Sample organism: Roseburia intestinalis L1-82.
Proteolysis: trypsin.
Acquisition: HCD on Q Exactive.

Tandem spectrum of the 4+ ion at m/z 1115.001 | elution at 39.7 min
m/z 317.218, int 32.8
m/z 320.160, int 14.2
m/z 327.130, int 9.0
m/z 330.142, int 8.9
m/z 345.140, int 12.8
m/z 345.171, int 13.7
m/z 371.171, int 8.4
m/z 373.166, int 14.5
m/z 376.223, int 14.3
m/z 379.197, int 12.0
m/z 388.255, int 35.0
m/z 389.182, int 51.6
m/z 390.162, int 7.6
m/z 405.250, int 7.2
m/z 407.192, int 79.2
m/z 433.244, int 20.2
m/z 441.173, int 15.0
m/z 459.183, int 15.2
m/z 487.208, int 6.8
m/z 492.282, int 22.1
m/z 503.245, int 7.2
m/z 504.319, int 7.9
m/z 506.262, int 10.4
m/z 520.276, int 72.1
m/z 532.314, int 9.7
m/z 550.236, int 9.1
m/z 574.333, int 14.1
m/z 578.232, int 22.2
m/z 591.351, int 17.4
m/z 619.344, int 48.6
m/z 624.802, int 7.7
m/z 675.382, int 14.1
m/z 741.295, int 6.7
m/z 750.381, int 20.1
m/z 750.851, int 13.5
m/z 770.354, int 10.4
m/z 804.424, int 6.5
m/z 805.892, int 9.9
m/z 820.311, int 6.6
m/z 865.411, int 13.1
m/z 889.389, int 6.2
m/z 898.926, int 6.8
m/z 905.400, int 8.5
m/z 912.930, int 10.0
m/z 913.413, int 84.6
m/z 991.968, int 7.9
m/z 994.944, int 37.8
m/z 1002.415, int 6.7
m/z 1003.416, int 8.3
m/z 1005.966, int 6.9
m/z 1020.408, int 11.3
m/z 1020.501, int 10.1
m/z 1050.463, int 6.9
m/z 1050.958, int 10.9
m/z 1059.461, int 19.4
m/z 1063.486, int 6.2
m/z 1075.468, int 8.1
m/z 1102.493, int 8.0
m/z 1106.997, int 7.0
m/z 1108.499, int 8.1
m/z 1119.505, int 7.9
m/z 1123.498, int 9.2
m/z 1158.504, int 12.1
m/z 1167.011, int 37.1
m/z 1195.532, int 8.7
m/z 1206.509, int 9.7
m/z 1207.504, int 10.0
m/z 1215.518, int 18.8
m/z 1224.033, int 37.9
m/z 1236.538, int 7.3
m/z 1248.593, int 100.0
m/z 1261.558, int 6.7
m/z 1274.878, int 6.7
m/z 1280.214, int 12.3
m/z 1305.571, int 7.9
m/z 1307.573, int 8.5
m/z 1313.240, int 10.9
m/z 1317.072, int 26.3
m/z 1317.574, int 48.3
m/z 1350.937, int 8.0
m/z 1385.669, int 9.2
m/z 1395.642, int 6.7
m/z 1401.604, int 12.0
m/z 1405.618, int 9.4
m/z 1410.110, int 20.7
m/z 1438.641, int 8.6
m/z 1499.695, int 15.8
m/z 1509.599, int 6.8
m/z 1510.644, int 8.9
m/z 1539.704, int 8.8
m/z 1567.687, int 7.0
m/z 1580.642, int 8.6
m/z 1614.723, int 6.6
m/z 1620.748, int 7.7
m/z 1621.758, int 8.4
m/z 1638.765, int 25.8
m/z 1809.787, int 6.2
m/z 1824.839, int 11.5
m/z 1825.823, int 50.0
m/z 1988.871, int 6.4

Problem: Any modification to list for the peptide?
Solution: No modification to report.

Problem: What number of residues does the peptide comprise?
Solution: 37 residues.

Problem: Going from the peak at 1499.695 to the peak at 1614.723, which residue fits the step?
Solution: The match is aspartate (D): gap 115.028, residue mass 115.027.

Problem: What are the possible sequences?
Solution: DKYIVMDENSKDTVWWNSQEYPNDNHPMSEETWAAVK
Match confidence: 99%

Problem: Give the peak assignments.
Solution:
  317.218 y3
  327.130 internal PND
  330.142 internal NSQ
  345.140 internal SQE
  345.171 internal WW-CO
  373.166 internal WW
  376.223 internal YIV
  379.197 a3
  388.255 y4
  389.182 b3-H2O
  390.162 b3-NH3
  405.250 internal KYI
  407.192 b3
  441.173 internal PNDN
  459.183 internal NSQE
  487.208 internal WWN
  492.282 a4
  503.245 b4-NH3
  504.319 internal KYIV
  520.276 b4
  574.333 y5
  578.232 internal PNDNH
  591.351 a5
  619.344 b5
  624.802 y11(2+)
  675.382 y6
  750.381 b6
  770.354 b13(2+)
  804.424 y7
  865.411 b7
  912.930 b15(2+)
  913.413 y16(2+)
  994.944 y17(2+)
  1005.966 b16(2+)
  1020.501 y9
  1050.463 y18-H2O(2+)
  1050.958 y18-NH3(2+)
  1059.461 y18(2+)
  1108.499 b9
  1123.498 y19(2+)
  1158.504 y20-NH3(2+)
  1167.011 y20(2+)
  1195.532 b10
  1215.518 y21-NH3(2+)
  1224.033 y21(2+)
  1236.538 y31(3+)
  1248.593 y11
  1280.214 y32(3+)
  1307.573 b21-H2O(2+)
  1313.240 y33(3+)
  1317.072 y22(2+)
  1317.574 y22(2+)+i
  1350.937 y34(3+)
  1401.604 y23-NH3(2+)
  1410.110 y23(2+)
  1438.641 b12
  1499.695 y13
  1539.704 b13
  1567.687 y26(2+)
  1614.723 y14
  1620.748 b14-H2O
  1621.758 b14-H2O+i
  1638.765 b14
  1824.839 b15
  1825.823 y16
  1988.871 y17

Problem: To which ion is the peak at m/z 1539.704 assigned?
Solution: The m/z 1539.704 peak is b13, meaning the first 13 residues (DKYIVMDENSKDT), charge 1+.

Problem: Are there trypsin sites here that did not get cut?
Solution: Yes; the enzyme missed 2, after K2 and K11.